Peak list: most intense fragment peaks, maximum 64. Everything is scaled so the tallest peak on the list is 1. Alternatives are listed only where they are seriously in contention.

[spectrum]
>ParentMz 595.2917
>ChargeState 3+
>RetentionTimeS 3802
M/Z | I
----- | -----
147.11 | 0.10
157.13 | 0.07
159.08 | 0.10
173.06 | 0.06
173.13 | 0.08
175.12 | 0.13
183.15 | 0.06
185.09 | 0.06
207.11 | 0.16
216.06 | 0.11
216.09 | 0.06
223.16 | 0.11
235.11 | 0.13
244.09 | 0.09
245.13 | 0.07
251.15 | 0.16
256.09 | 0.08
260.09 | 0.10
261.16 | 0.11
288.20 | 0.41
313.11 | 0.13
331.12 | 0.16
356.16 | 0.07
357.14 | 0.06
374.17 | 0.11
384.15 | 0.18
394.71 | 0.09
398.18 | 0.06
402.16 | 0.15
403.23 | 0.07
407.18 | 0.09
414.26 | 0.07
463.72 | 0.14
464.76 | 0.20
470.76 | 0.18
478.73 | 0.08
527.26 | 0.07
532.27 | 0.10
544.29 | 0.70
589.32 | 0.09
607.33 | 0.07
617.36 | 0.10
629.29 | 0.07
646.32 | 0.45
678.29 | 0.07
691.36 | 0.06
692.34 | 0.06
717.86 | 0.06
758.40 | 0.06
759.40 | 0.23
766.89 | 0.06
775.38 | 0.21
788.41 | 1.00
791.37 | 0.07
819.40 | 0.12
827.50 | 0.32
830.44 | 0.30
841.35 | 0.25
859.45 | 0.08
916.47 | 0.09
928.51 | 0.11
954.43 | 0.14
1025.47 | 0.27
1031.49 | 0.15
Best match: AYDGRDYIALNEDLR, probability 50% or AYDGRDYLALNEDLR, probability 50%
Neutral mass: 1782.853 Da
Peak identities (best match): 175.12 y(1), 207.11 a(2), 235.11 b(2), 288.20 y(2), 403.23 y(3), 532.27 y(4), 629.29 y(5)-NH3, 646.32 y(5), 678.29 b(6), 717.86 y(12)++, 759.40 y(6), 775.38 y(13)++, 830.44 y(7), 841.35 b(7), 954.43 b(8), 1025.47 b(9)
Likely co-fragmented peptide: ASNGAPFPWNK (2+, m/z 594.79): 147.11 y(1), 159.08 b(2), 261.16 y(2), 544.29 y(4), 691.36 y(5), 788.41 y(6), 859.45 y(7), 916.47 y(8)

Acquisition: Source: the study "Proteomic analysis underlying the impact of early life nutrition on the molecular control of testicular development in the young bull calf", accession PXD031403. The sample under study is from Bos taurus. Proteins were cut into peptides with trypsin. Which instrument and fragmentation? Q Exactive and HCD.